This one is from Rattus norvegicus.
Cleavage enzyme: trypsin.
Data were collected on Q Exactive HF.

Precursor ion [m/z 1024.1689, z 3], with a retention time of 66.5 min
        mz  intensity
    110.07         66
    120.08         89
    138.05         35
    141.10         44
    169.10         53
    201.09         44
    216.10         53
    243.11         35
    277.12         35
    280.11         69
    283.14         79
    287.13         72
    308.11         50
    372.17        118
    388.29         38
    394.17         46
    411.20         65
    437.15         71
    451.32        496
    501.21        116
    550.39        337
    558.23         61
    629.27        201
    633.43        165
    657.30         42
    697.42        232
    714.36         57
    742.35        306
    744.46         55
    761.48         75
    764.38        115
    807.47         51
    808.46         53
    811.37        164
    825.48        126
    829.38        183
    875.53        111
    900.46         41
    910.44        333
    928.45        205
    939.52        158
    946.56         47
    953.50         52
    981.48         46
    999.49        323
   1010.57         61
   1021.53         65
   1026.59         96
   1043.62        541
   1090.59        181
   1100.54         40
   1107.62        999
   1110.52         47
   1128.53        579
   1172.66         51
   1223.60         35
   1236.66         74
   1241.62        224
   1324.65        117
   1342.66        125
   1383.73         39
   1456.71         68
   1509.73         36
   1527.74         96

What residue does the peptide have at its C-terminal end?
That is lysine (K).

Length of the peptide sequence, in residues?
The peptide is 24 residues long.

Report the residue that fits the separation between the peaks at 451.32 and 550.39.
Subtraction gives 99.07, which matches the residue mass of valine (V) (99.07).

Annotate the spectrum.
110.07	Imm-H
120.08	Imm-F
141.10	PA-CO internal
169.10	PA internal
201.09	AE internal
216.10	TN internal
243.11	NQ internal
277.12	FE internal
280.11	C(cam)F-CO internal
283.14	PAN internal
287.13	TNA internal
308.11	C(cam)F internal
372.17	b3
411.20	PANQ internal
437.15	C(cam)FE internal
451.32	y1
501.21	b4
550.39	y2
558.23	YHEQ internal
629.27	b5
633.43	y3-CH4SO
657.30	PANQM(ox)V internal
697.42	y3
714.36	a6
742.35	b6
761.48	y4-CH4SO
764.38	b14++
807.47	y4-H2O
808.46	y4-NH3
811.37	b7-H2O
825.48	y4
829.38	b7
875.53	y5-CH4SO
900.46	a8
910.44	b8-H2O
928.45	b8
939.52	y5
946.56	y6-CH4SO
981.48	b9-H2O
999.49	b9
1010.57	y6
1043.62	y7-CH4SO
1090.59	y7-NH3
1100.54	a10
1107.62	y7
1110.52	b10-H2O
1128.53	b10
1172.66	y8-CH4SO
1223.60	b11-H2O
1236.66	y8
1241.62	b11
1324.65	b12-H2O
1342.66	b12
1383.73	y9
1456.71	b13
1509.73	b14-H2O
1527.74	b14

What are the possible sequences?
AYHEQLSVAEITNAC(cam)FEPANQM(ox)VK(tmtpro) [99%]